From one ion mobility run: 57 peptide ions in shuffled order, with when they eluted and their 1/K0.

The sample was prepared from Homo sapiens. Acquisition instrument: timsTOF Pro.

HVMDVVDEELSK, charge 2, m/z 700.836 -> 1/K0 0.973, RT 50.2 min
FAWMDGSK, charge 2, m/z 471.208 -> 1/K0 0.825, RT 46.6 min
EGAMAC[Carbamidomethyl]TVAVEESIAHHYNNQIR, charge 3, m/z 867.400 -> 1/K0 1.047, RT 60.5 min
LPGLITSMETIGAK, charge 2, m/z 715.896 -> 1/K0 1.032, RT 74.6 min
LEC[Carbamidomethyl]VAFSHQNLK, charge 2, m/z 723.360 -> 1/K0 1.017, RT 37.1 min
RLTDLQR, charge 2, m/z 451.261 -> 1/K0 0.817, RT 18.7 min
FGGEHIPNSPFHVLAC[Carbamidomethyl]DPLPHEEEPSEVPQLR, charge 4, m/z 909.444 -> 1/K0 1.045, RT 73.1 min
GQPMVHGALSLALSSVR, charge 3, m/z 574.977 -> 1/K0 0.887, RT 65.6 min
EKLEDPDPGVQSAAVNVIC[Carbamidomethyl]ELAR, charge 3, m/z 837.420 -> 1/K0 0.986, RT 83.6 min
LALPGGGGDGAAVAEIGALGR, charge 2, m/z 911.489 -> 1/K0 1.120, RT 75.6 min
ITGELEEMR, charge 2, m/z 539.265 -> 1/K0 0.860, RT 37.5 min
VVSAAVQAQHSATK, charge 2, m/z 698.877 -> 1/K0 1.035, RT 18.7 min
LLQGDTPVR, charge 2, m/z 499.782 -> 1/K0 0.855, RT 32.7 min
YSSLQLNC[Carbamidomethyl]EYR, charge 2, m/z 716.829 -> 1/K0 0.986, RT 43.3 min
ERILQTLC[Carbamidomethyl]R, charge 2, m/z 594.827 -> 1/K0 0.925, RT 32.6 min
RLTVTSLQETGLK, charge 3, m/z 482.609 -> 1/K0 0.811, RT 44.2 min
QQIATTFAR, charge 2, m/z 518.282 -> 1/K0 0.863, RT 33.6 min
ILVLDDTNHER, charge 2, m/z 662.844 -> 1/K0 0.990, RT 37.4 min
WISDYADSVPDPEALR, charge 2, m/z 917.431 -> 1/K0 1.108, RT 73.1 min
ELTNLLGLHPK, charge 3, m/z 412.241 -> 1/K0 0.779, RT 55.8 min
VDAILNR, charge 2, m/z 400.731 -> 1/K0 0.755, RT 30.3 min
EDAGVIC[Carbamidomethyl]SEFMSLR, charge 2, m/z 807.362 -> 1/K0 1.054, RT 74.5 min
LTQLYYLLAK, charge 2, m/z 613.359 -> 1/K0 0.930, RT 72.7 min
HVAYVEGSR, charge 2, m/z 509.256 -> 1/K0 0.860, RT 14.4 min
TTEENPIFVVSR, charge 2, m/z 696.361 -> 1/K0 0.967, RT 56.0 min
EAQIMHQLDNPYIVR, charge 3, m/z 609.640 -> 1/K0 0.890, RT 58.0 min
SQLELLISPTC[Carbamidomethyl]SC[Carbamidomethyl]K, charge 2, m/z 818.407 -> 1/K0 1.052, RT 64.2 min
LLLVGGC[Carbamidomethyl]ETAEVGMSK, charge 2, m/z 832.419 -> 1/K0 1.085, RT 62.2 min
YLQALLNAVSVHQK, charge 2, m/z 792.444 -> 1/K0 1.144, RT 63.6 min
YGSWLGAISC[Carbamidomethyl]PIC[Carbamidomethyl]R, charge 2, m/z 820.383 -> 1/K0 1.059, RT 73.4 min
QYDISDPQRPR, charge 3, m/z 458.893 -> 1/K0 0.792, RT 27.9 min
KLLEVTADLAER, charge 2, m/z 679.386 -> 1/K0 1.011, RT 49.4 min
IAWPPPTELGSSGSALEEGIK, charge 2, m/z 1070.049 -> 1/K0 1.242, RT 77.1 min
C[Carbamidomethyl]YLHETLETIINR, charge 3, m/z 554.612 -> 1/K0 0.834, RT 61.6 min
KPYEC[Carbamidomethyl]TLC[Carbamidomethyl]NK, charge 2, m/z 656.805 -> 1/K0 0.944, RT 19.5 min
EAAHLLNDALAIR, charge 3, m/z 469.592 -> 1/K0 0.778, RT 57.1 min
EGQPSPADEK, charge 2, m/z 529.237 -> 1/K0 0.835, RT 12.7 min
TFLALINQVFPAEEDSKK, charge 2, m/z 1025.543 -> 1/K0 1.249, RT 88.8 min
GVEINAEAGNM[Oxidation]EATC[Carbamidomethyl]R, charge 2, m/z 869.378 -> 1/K0 1.050, RT 33.9 min
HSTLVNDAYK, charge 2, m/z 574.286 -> 1/K0 0.891, RT 22.0 min
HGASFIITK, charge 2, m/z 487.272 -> 1/K0 0.821, RT 29.6 min
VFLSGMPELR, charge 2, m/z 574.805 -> 1/K0 0.913, RT 66.8 min
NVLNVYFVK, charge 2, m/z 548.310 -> 1/K0 0.882, RT 63.7 min
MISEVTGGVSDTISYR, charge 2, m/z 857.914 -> 1/K0 1.082, RT 57.0 min
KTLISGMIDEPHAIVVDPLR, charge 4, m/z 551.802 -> 1/K0 0.899, RT 72.9 min
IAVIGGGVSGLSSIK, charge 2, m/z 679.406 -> 1/K0 1.001, RT 63.7 min
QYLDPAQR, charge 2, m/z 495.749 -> 1/K0 0.845, RT 28.6 min
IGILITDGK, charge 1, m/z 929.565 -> 1/K0 1.193, RT 51.4 min
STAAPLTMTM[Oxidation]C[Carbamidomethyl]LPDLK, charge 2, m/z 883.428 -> 1/K0 1.145, RT 70.1 min
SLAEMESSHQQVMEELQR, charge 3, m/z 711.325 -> 1/K0 0.877, RT 53.2 min
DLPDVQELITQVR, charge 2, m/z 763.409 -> 1/K0 1.015, RT 88.4 min
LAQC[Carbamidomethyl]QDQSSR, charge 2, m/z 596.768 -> 1/K0 0.870, RT 2.3 min
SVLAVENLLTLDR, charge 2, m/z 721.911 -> 1/K0 1.005, RT 87.0 min
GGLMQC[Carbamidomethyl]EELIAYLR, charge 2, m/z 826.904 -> 1/K0 1.065, RT 83.3 min
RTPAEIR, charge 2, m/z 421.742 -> 1/K0 0.810, RT 4.0 min
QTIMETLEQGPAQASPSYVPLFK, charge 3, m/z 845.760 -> 1/K0 0.974, RT 91.7 min
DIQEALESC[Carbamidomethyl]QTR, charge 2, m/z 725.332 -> 1/K0 0.984, RT 44.6 min